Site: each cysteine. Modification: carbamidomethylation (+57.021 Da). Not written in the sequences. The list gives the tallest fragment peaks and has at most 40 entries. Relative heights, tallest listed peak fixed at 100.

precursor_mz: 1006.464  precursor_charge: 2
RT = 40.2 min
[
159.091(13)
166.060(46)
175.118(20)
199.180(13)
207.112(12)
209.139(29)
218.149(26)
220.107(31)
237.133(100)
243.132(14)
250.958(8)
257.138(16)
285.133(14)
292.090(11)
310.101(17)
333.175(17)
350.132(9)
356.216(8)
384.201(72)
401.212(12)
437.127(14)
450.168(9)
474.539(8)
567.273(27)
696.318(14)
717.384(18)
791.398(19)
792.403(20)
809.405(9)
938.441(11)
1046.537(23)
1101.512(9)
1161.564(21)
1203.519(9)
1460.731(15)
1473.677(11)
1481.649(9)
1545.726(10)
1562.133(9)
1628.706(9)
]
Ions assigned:
- a2, 209.139
- y2, 218.149
- b2, 237.133
- int. EI, 243.132
- int. HF-CO, 257.138
- int. HF, 285.133
- y3, 333.175
- int. SFD, 350.132
- b3, 384.201
- y5, 567.273
- y6, 696.318
- y7, 809.405
- y8, 938.441
- b10, 1203.519
- y13, 1481.649
Top hit: VHFFGDEIEEIESFDAK
Confidence: 0.99
PTMs: none | Molecular formula: C92H130N20O31 | Share of listed intensity explained: 49% | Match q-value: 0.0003 | Source protein: UvrABC system protein B (uvrB, A5FHX1) | Protein's organism: Flavobacterium johnsoniae | Order not shown by the fragments: V1-H2, G5-E9, S13-F14, A16-K17

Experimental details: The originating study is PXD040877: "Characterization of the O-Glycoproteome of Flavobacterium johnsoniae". The sample under study is from Flavobacterium johnsoniae UW101. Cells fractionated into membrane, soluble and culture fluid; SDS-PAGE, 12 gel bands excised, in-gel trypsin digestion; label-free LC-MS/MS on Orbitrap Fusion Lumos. Recorded for this sample: strain: UW101; material: soluble fraction; extract: SDS-PAGE gel bands, trypsin digest. Digestion protease: trypsin. Instrument used: Orbitrap Fusion Lumos.